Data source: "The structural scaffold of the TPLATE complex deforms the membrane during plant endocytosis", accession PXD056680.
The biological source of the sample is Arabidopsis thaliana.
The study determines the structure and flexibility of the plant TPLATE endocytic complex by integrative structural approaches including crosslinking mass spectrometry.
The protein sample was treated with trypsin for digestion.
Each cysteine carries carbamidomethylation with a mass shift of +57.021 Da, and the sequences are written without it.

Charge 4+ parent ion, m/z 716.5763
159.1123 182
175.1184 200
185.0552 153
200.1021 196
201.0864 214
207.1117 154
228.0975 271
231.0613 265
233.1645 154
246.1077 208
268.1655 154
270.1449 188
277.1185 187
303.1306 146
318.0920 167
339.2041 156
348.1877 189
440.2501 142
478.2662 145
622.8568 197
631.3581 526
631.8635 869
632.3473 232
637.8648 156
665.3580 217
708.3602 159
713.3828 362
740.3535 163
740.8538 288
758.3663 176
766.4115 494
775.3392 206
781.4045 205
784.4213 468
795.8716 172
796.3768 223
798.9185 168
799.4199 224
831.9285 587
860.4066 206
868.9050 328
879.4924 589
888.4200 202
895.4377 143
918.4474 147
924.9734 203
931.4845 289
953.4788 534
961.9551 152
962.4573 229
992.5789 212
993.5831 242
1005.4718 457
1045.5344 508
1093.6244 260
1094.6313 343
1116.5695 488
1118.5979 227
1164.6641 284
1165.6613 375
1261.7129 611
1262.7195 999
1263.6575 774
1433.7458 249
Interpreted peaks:
y1 +R: 175.1184
y7: 758.3663
y8 +H: 895.4377
y13 2+: 740.3535
y15 2+ +EQ: 868.9050
y16 2+ +V: 918.4474
y17 2+ +S: 961.9551
y18 2+ +S: 1005.4718
b2 +DD: 231.0613
b3 +S: 318.0920
y14-NH3 2+: 795.8716
y13 2+ M+1: 740.8538
y14-NH3 2+ M+1: 796.3768
y17 2+ M+1: 962.4573
Best hit: DDSFEFLSSVEQGLYNHHQGGGFHR
P(correct): 0.90
PTMs: none
Elemental formula: C126H175N37O41
Calculated mass: 2862.2746 Da
Precursor error: +0.5 ppm
Intensity explained: 17%
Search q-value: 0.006
Order taken from the database: F4-L7, E11-Q12, G13-H17, Q19-H24